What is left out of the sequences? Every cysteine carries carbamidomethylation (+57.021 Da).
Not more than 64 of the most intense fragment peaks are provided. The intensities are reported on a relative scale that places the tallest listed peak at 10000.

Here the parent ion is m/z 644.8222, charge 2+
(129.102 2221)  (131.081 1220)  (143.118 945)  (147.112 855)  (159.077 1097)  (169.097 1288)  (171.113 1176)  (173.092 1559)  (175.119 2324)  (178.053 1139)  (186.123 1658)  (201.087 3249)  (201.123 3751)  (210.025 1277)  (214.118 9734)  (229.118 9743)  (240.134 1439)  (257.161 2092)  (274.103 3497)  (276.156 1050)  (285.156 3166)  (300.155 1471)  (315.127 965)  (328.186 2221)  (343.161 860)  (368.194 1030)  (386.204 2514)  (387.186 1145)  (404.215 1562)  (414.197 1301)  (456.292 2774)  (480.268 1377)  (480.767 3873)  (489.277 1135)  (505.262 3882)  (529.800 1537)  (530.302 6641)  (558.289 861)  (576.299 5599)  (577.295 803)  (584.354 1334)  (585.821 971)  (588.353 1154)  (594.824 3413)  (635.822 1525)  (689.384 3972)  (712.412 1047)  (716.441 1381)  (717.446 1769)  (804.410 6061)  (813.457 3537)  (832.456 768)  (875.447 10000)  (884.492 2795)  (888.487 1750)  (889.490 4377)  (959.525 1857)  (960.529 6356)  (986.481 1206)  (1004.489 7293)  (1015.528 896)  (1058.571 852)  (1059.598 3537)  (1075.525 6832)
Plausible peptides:
  GGVAEADIATQEK (99%)
Modified residues: none
Elemental formula: C53H89N15O22
Monoisotopic mass: 1287.6307 Da
Precursor mass error: -0.6 ppm
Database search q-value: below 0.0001
Precursor neutral mass: 1287.630 Da
Order not fixed by the main ion series: G1-V3
Identified fragments:
(129.102 2221)(y1-H2O)  (131.081 1220)(?)  (143.118 945)(internal-VA-CO)  (147.112 855)(y1)  (159.077 1097)(?)  (169.097 1288)(?)  (171.113 1176)(internal-VA)  (173.092 1559)(internal-AT)  (175.119 2324)(?)  (178.053 1139)(?)  (186.123 1658)(a3)  (201.087 3249)(internal-AE)  (201.123 3751)(?)  (210.025 1277)(?)  (214.118 9734)(b3)  (229.118 9743)(?)  (240.134 1439)(?)  (257.161 2092)(a4)  (274.103 3497)(?)  (276.156 1050)(y2)  (285.156 3166)(b4)  (300.155 1471)(internal-VAE)  (315.127 965)(?)  (328.186 2221)(?)  (343.161 860)(?)  (368.194 1030)(?)  (386.204 2514)(y3-H2O)  (387.186 1145)(y3-NH3)  (404.215 1562)(y3)  (414.197 1301)(b5)  (456.292 2774)(?)  (480.268 1377)(?)  (480.767 3873)(?)  (489.277 1135)(?)  (505.262 3882)(y4)  (529.800 1537)(?)  (530.302 6641)(?)  (558.289 861)(y5-H2O)  (576.299 5599)(y5)  (577.295 803)(?)  (584.354 1334)(?)  (585.821 971)(?)  (588.353 1154)(?)  (594.824 3413)(?)  (635.822 1525)(parent-H2O²⁺)  (689.384 3972)(y6)  (712.412 1047)(?)  (716.441 1381)(?)  (717.446 1769)(?)  (804.410 6061)(y7)  (813.457 3537)(?)  (832.456 768)(?)  (875.447 10000)(y8)  (884.492 2795)(?)  (888.487 1750)(?)  (889.490 4377)(?)  (959.525 1857)(?)  (960.529 6356)(?)  (986.481 1206)(y9-H2O)  (1004.489 7293)(y9)  (1015.528 896)(?)  (1058.571 852)(?)  (1059.598 3537)(?)  (1075.525 6832)(y10)
Further peaks fit a co-eluting peptide: VEVAGDKVNVTR [z=2] - 175.119: y1, 229.118: b2, 328.186: b3, 489.277: y4, 716.441: y6, 888.487: y8, 959.525: y9

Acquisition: The sample was taken from Pseudomonas aeruginosa PAO1. Experimental condition: strain: PAO1; material: cell lysate; medium: iron-starvation medium. Proteins were subjected to digestion with trypsin. The spectra were recorded on Q Exactive.